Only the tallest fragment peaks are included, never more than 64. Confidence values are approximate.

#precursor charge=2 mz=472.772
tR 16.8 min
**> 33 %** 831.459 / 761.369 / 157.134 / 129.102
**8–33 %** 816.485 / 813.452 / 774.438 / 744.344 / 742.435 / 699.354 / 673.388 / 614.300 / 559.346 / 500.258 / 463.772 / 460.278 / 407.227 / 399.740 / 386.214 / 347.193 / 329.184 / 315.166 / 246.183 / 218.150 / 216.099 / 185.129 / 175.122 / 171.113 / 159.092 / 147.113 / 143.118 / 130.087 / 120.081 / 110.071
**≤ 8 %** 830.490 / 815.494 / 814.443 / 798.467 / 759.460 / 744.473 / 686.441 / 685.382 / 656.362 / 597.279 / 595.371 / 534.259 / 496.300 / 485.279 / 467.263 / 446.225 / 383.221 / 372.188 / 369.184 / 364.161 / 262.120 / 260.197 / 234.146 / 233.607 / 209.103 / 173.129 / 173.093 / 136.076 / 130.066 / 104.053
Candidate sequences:
1. LGTNVIEAK (confidence 90%)
Mods: none
Monoisotopic mass: 943.5338 Da
Intensity explained: 44%
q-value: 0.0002
Order not fixed by the main ion series: none
Matched peaks:
831.459 y8
129.102 y1-H2O
460.278 y4
407.227 y8-H2O^2
673.388 y6
147.113 y1
774.438 y7
218.150 y2
813.452 y8-H2O
463.772 precursor-H2O^2
559.346 y5
347.193 y3
171.113 b2
130.087 y1-NH3
143.118 a2
329.184 y3-H2O
315.166 int. TNV
372.188 int. GTNV
467.263 b5-H2O
656.362 y6-NH3
Looks chimeric with: AIFNNPNR, charge 2, m/z 473.25; its peaks: b2 185.129, y3 386.214, y4 500.258, y5 614.300, y6 761.369

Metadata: Species in the dataset: Cellulophaga lytica and Pseudosulfitobacter pseudonitzschiae. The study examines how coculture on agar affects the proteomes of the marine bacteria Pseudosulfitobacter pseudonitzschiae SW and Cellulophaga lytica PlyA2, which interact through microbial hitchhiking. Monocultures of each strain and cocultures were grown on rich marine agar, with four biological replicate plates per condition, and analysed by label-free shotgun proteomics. Sample details: material: cells from agar colonies; medium: RMAR agar (1.2% agar). Protein digestion was performed with trypsin. The instrument was Orbitrap Exploris 480, and the fragmentation method was HCD.